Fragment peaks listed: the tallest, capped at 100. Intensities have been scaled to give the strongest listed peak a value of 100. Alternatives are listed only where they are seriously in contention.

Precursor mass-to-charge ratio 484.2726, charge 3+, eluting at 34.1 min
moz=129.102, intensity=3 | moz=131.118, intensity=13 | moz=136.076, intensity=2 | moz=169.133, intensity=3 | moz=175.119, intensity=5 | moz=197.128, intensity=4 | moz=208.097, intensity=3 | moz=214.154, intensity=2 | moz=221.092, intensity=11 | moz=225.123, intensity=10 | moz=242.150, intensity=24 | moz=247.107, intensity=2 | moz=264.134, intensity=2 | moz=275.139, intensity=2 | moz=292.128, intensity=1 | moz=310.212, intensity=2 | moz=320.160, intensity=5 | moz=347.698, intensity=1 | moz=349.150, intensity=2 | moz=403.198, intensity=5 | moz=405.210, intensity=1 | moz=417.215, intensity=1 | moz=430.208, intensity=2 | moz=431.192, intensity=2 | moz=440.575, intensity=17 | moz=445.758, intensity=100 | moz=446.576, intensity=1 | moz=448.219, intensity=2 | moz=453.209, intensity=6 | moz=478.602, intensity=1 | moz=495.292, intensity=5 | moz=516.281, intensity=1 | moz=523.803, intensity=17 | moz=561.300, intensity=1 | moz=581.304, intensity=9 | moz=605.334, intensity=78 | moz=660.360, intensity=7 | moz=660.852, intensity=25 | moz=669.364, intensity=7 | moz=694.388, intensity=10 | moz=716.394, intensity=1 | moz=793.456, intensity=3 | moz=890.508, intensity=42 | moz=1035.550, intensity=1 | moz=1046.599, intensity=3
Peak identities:
mz,ion
445.758,y7++
605.334,y10++
890.508,y7
660.852,y11-NH3++
242.150,b2
523.803,y9++
221.092,int. YG
694.388,y5
225.123,b2-NH3
581.304,y4
669.364,y11++
660.360,y11-H2O++
453.209,y3
495.292,y8++
175.119,y1
320.160,int. YGV
197.128,int. VP
793.456,y6
169.133,int. VP-CO
1046.599,y9
214.154,a2
264.134,int. QY-CO
448.219,int. QYGV
136.076,Imm-Y
310.212,int. PVI
349.150,int. QYG
292.128,int. QY
347.698,y5++
478.602,p-NH3+++
561.300,b5
446.576,y11+++
716.394,int. PVIKYD
417.215,int. YGVP
405.210,b3
Proposed peptide: IQYGVPVIKYDR
Est. probability: 99%
Not ruled out: none in contention
Formula: C68H107N17O18 | Theoretical neutral mass: 1449.7980 Da | Bond coverage: 10 of 11

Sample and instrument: Recorded for this sample: run type: standard. Note that fragmentation was by HCD. Source: synthetic peptides.